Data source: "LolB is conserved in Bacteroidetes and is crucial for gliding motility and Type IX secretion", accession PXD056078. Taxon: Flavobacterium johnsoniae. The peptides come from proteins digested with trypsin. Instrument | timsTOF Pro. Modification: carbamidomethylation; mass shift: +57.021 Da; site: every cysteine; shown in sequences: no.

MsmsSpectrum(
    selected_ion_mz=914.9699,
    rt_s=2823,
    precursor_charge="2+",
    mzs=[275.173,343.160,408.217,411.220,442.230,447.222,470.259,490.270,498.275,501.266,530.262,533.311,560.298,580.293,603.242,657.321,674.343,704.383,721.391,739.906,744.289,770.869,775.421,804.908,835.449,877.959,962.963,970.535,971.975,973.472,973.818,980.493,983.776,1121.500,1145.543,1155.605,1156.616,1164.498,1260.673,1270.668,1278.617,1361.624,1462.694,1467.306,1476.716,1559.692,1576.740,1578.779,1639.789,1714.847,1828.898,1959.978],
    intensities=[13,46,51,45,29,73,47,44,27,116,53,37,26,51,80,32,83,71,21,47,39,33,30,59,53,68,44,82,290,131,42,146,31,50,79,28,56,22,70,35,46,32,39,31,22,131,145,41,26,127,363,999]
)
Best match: FAIDINPSISVVDEPGR (60%); or none of these (40%)
Fragment assignments: 1155.605 y(11)+, 447.222 b(4)+, 560.298 b(5)+, 674.343 b(6)+, 657.321 b(6)-NH3+